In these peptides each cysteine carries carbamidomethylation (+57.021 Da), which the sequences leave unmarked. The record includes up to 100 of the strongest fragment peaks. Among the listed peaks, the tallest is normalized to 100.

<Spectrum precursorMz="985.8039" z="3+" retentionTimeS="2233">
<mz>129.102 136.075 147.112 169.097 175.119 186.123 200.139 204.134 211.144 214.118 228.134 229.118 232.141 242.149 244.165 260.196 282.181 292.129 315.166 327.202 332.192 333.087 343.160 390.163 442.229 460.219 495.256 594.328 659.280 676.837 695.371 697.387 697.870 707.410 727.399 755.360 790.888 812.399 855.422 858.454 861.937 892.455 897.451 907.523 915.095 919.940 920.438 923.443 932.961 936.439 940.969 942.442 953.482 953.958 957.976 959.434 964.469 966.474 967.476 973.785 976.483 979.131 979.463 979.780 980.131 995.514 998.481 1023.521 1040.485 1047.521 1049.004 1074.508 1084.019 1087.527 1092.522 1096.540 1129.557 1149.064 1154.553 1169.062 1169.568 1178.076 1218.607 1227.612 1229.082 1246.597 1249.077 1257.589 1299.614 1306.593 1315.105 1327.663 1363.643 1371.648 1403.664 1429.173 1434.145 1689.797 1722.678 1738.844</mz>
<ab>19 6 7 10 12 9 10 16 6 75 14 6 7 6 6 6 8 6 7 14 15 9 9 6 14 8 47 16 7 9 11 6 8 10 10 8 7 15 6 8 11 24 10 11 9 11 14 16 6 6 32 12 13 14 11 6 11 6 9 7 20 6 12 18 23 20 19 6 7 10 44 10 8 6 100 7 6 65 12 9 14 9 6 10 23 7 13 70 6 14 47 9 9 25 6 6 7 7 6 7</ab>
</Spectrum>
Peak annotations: 147.11 is y1 +K | 204.13 is y2 +G | 332.19 is y3 +Q | 495.26 is y4 +Y | 594.33 is y5 +V | 707.41 is y6 +L | 907.52 is y8 +SI | 812.40 is y14^2 | 861.94 is y15^2 +V | 897.45 is y16^2 +A | 940.97 is y17^2 +S | 998.48 is y18^2 +D | 1049.00 is y19^2 +T | 1092.52 is y20^2 +S | 1149.06 is y21^2 +L | 1229.08 is y22^2 +C | 1257.59 is y23^2 +G | 1315.11 is y24^2 +D | 1371.65 is y25^2 +L | 214.12 is b2 +VN | 327.20 is b3 +L | 442.23 is b4 +D | 659.28 is b6 +GC | 129.10 is y1-H2O | 315.17 is y3-NH3 | 1040.49 is y19-NH3^2 | 1249.08 is y23-NH3^2 | 1306.59 is y24-NH3^2 | 942.44 is b9-H2O | 186.12 is a2 | 980.13 is parent-NH3^3 | 200.14 is internal NL-CO | 228.13 is internal NL | 229.12 is internal LD | 292.13 is internal YQ | 333.09 is internal DGC | 343.16 is internal NLD | 136.08 is Imm-Y
Ranking:
- VNLDGCLSTDSAVNCRGNDSILVYQGK: 0.99
PTMs: only the fixed ones | Chemical formula: C121H199N37O45S2 | Calculated monoisotopic mass: 2954.3862 Da | Matched intensity: 60% | Precursor neutral mass: 2954.390 Da | Order taken from the database: V1-N2, N14-D19, S20-I21

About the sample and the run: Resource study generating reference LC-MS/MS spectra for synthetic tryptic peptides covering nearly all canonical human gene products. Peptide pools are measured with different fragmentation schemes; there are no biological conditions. Sample conditions: run type: standard. Peptides were fragmented with HCD. These are synthetic peptides, not a digest.